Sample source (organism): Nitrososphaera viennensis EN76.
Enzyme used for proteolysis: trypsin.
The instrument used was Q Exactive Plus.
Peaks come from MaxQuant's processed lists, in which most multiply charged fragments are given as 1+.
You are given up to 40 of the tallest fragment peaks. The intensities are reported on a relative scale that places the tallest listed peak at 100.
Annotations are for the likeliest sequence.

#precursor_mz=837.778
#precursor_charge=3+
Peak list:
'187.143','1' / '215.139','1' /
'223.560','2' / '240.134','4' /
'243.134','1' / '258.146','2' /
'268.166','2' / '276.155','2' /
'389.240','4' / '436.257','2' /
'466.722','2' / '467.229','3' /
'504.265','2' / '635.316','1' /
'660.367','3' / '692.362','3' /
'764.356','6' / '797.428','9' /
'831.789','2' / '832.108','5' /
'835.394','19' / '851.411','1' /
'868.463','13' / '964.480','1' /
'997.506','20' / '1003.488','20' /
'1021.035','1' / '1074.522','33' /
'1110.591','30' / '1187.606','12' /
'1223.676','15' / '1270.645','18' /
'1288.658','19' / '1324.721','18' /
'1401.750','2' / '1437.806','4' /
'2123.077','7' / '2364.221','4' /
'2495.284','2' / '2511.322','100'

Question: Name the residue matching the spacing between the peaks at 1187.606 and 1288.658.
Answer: The distance between the peaks is 101.052, which fits the residue mass of threonine (T), 101.048.

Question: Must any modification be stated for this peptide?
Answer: No, none to report.

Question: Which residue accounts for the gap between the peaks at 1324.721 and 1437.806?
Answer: The interval measures 113.085 and matches leucine or isoleucine (L/I), residue mass 113.084.

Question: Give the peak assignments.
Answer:
276.155	y2 +EK
389.240	y3 +L
504.265	y4 +D
660.367	y5 +R
797.428	y6 +H
868.463	y7 +A
997.506	y8 +E
1110.591	y9 +I
1223.676	y10 +I
1324.721	y11 +T
1437.806	y12 +L
635.316	b5
764.356	b6 +E
835.394	b7 +A
466.722	b8^2+ +P
1003.488	b9 +A
1074.522	b10 +A
1187.606	b11 +L
1288.658	b12 +T
2123.077	b19
258.146	y2-18
1270.645	b12-18
692.362	b13-18^2+
832.108	p-17^3+
2511.322	p
187.143	int LT-28
215.139	int LT
240.134	int APA
243.134	int IE

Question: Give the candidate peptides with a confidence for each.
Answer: SREVYEAPAALTIIEAHRDLEK [confident]

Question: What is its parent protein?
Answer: Argininosuccinate synthase (argG, A0A060HL48), residues 271 to 292.

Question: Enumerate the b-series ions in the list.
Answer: b5, b6, b7, b8, b9, b10, b11, b12 and b19.

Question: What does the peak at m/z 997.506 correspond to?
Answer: The peak at m/z 997.506 is y8: the last 8 residues (EAHRDLEK), charge 1+.

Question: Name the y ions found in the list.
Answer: y2, y3, y4, y5, y6, y7, y8, y9, y10, y11 and y12.